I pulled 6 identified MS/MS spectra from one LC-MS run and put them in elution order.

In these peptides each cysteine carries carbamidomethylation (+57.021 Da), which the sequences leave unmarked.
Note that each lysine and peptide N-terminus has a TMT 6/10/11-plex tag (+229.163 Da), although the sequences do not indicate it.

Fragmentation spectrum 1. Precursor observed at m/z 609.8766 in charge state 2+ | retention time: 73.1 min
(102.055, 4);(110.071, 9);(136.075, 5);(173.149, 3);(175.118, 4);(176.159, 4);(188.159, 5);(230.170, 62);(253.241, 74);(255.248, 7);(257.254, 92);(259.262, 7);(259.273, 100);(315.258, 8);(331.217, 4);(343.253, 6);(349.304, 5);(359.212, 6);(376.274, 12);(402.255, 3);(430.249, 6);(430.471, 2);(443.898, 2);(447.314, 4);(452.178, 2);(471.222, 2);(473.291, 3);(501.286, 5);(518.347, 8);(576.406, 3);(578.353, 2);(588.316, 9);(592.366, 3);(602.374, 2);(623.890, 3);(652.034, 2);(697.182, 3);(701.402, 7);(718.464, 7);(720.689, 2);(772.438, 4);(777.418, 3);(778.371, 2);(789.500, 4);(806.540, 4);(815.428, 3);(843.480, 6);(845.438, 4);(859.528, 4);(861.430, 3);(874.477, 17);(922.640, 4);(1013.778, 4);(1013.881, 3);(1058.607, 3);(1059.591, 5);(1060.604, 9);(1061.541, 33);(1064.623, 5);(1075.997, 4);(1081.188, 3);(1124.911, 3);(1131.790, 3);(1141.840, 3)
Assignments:
230.170,whole tag
376.274,y(1)
588.316,b(4)
518.347,y(3)
718.464,y(5)
701.402,b(5)
843.480,b(7)
359.212,b(1)
430.249,b(2)
501.286,b(3)
331.217,a(1)
772.438,b(6)
789.500,y(6)
447.314,y(2)
102.055,imm E
402.255,a(2)
473.291,a(3)
Likeliest peptide: EAASLAAK
ID confidence: fairly high
Also possible: none in contention
Elemental formula: C48[13C]8H97N11[15N]2O16
Calculated mass: 1217.7385 Da
Source protein: Cyclin-dependent kinase 12/13 (MGAL_10B051525, A0A8B6H4K7)
Taxon: Mytilus galloprovincialis

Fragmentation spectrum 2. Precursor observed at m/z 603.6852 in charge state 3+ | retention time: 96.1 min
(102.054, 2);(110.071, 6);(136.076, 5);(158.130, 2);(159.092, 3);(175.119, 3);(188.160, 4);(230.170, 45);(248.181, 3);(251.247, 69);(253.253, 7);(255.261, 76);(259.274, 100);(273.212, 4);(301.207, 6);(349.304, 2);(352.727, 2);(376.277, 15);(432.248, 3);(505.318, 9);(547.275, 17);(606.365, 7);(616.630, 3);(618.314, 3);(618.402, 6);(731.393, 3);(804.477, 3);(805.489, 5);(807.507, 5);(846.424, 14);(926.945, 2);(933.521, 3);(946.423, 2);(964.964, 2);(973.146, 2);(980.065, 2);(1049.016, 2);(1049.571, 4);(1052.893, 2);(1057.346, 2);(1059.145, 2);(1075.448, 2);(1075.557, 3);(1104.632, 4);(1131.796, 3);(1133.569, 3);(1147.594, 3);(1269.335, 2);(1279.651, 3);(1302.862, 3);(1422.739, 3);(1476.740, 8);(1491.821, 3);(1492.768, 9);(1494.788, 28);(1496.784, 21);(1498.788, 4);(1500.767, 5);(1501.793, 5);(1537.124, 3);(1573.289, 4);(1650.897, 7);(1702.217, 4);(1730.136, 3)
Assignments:
230.170,whole tag
547.275,b(3)
376.277,y(1)
846.424,b(6)
505.318,y(2)
606.365,y(3)
301.207,b(1)
273.212,a(1)
618.314,b(4)
731.393,b(5)
1491.821,y(9)-17
432.248,b(2)
102.054,imm E
Likeliest peptide: AMDALDKTEK
ID confidence: fairly high
Also possible: none in contention
Elemental formula: C70[13C]12H140N15[15N]3O24S
Calculated mass: 1808.0322 Da
Source protein: Ribosome-binding protein 1 (MGAL_10B058790, A0A8B6CZE9)
Taxon: Mytilus galloprovincialis

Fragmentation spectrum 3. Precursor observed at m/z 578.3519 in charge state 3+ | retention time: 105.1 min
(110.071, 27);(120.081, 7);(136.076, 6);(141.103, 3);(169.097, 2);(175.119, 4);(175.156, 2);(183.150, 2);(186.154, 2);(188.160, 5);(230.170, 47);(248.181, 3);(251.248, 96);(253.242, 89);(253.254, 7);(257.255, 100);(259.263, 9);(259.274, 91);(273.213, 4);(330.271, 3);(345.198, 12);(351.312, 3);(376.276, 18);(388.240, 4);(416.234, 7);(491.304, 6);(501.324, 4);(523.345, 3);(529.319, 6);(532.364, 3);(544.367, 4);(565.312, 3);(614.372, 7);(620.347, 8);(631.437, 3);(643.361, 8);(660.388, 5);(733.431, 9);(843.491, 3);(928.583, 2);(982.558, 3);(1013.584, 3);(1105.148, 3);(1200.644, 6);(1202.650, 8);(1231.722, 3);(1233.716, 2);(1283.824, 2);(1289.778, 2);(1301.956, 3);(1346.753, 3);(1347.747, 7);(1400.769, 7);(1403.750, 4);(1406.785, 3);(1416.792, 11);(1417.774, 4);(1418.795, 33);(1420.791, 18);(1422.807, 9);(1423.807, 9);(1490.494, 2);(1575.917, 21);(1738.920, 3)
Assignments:
230.170,whole tag
376.276,y(1)
345.198,b(1)
733.431,y(4)
620.347,y(3)
643.361,b(4)
416.234,b(2)
529.319,b(3)
491.304,y(2)
501.324,a(3)
388.240,a(2)
Likeliest peptide: DALNKLEDK
ID confidence: fairly high
Also possible: none in contention
Elemental formula: C68[13C]12H136N15[15N]3O23
Calculated mass: 1732.0339 Da
Source protein: Nesprin-1 (MGAL_10B088968, A0A8B6F2T3)
Taxon: Mytilus galloprovincialis

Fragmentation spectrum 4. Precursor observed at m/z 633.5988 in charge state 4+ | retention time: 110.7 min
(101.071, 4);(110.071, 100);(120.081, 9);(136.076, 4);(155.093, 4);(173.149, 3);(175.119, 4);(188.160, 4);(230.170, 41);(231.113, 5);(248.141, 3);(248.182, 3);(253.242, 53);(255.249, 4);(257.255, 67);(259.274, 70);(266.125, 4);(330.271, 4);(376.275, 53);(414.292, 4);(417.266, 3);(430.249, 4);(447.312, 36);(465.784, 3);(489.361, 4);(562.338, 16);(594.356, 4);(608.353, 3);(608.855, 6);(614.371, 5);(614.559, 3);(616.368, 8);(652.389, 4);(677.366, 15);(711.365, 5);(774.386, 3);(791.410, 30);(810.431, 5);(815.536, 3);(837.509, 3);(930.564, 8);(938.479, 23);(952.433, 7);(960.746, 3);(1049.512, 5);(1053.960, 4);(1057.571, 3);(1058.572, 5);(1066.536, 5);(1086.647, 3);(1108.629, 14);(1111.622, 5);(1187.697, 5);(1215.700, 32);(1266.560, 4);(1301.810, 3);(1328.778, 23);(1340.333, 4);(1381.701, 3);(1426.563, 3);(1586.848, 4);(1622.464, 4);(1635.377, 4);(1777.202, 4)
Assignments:
110.071,imm H
376.275,y(1)
230.170,whole tag
447.312,y(2)
1215.700,b(7)
791.410,y(5)
1328.778,b(8)
938.479,y(6)
562.338,y(3)
677.366,y(4)
120.081,imm F
930.564,b(4)
1066.536,y(7)
1187.697,a(7)
1049.512,y(7)-17
101.071,imm Q
266.125,internal HQ
608.353,b(7)^2
774.386,y(5)-17
815.536,b(3)
1086.647,b(6)
465.784,b(4)^2
Likeliest peptide: KLDDVGELHQFNDDAK
ID confidence: high
Also possible: none in contention
Elemental formula: C103[13C]12H182N25[15N]3O35
Calculated mass: 2530.3636 Da
Source protein: Spectrin beta (MGAL_10B018928, A0A8B6F9T9)
Taxon: Mytilus galloprovincialis

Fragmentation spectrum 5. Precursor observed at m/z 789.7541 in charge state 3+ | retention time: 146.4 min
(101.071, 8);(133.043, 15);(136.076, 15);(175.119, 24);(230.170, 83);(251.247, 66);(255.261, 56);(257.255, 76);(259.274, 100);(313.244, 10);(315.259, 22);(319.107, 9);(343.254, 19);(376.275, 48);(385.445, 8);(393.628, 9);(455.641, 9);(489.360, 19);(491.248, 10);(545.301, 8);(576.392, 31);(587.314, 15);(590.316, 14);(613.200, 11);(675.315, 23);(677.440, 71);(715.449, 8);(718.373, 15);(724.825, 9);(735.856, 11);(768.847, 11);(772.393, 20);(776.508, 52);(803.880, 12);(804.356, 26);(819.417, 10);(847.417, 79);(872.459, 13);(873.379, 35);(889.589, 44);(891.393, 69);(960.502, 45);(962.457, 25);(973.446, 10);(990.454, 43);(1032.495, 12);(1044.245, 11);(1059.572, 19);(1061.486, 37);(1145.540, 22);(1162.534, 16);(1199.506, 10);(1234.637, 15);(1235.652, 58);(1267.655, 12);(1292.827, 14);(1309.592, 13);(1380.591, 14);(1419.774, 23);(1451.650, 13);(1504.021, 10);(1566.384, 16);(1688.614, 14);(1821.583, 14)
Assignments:
230.170,whole tag
677.440,y(4)
891.393,b(6)
776.508,y(5)
376.275,y(1)
889.589,y(6)
990.454,b(7)
1061.486,b(8)
873.379,b(6)-18
576.392,y(3)
804.356,b(5)
962.457,a(7)
675.315,b(4)
489.360,y(2)
1162.534,b(9)
133.043,imm C(cam)
319.107,internal TCG
Likeliest peptide: DNTDESVATCGVIVTSLK
ID confidence: high
Also possible: none in contention
Elemental formula: C94[13C]8H173N23[15N]2O36S
Calculated mass: 2366.2405 Da
Source protein: Heparan sulfate proteoglycan 2 (Perlecan) (MGAL_10B082162, A0A8B6H9R0)
Taxon: Mytilus galloprovincialis

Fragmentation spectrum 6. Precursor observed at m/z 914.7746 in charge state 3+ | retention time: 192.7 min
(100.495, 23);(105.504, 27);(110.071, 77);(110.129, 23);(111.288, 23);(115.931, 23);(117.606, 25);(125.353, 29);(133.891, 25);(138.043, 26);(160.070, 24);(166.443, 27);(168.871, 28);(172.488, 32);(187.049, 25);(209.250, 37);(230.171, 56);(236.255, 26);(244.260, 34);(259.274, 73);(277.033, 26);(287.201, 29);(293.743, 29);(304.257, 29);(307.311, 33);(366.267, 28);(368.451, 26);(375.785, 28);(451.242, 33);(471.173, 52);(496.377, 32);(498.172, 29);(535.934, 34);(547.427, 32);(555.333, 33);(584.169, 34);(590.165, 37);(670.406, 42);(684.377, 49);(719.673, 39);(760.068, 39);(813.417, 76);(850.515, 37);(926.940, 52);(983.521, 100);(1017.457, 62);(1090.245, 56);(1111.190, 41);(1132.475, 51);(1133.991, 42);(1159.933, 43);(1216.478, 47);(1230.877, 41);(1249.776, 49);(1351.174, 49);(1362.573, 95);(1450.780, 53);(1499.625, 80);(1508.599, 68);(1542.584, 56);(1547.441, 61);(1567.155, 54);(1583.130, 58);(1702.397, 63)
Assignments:
983.521,b(7)
1362.573,y(10)
1499.625,y(11)
110.071,imm H
813.417,b(5)
1017.457,y(7)
230.171,whole tag
471.173,internal PDEE
1132.475,y(8)
684.377,b(4)
555.333,b(3)
Likeliest peptide: LPDEELGIFHTEDCYVFLCR
ID confidence: fairly high
Also possible: none in contention
Elemental formula: C120[13C]4H185N28[15N]O37S2
Calculated mass: 2741.3032 Da
Source protein: Gelsolin-like domain-containing protein (MGAL_10B082177, A0A8B6C999)
Taxon: Mytilus galloprovincialis

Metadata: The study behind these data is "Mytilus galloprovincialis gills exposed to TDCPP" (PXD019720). Sample: Mytilus galloprovincialis. Recorded for this sample: run type: fraction series; material: gills; mixed conditions: control, solvent control (acetone) and TDCPP 10 µg/L at 7 and 28 days; extract: high pH reversed-phase peptide fraction; fraction: fraction 4. The enzyme used for digestion was trypsin. Instrument = LTQ Orbitrap Elite.